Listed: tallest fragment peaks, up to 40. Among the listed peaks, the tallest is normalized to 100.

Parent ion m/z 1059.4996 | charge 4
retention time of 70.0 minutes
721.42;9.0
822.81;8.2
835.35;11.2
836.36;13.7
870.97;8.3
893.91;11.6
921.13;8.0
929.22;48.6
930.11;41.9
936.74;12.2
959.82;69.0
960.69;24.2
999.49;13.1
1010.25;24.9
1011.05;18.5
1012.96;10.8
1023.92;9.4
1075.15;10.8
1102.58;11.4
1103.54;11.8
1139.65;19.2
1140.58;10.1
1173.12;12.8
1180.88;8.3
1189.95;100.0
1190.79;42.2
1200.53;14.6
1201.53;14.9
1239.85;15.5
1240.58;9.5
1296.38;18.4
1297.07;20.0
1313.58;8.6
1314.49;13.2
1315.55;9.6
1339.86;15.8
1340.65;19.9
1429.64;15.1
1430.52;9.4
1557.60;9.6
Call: (+229.16)-QISYN(+0.98)YSDLDQSNVTEETPEGEEHHPVADTENK(+229.16) [speculative, 35%]; or (+229.16)-QISYNYSDLDQSNVTEETPEGEEHHPVADTEN(+0.98)K(+229.16) [speculative, 30%]; or (+229.16)-QISYNYSDLDQSNVTEETPEGEEHHPVADTENK(+229.16) at M+1 [speculative, 20%]; or none of these [speculative, 15%]
From protein: SERPINE1 mRNA-binding protein 1 (SERBP1, Q8NC51)
Fragment ions under the best match: 835.35 [y5], 1102.58 [y8 +PVA], 959.82 [y15++], 1010.25 [y16++ +T], 1189.95 [y19++ +TEE], 1296.38 [y21++ +NV], 1339.86 [y22++ +S], 721.42 [b4], 836.36 [b5 +N(+0.98)], 999.49 [b6 +Y], 1201.53 [b8 +SD], 1314.49 [b9 +L], 1429.64 [b10 +D], 1557.60 [b11 +Q], 1315.55 [b9 M+1], 1430.52 [b10 M+1]

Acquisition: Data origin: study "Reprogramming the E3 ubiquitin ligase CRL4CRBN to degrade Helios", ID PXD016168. The sample comes from Homo sapiens. Sample details: run type: fraction series; strain: Jurkat; material: cells; health: T-cell acute lymphoblastic leukemia cell line; time: 4 hours; tmt channels: vehicle (DMSO) x3, ALV1 1 µM, ALV2 1 µM; fraction: 4. Enzymatic digestion was performed using trypsin. The spectra come from Orbitrap Fusion Lumos, and fragmentation was by CID. The fragment scans are low resolution (about ±0.5 m/z).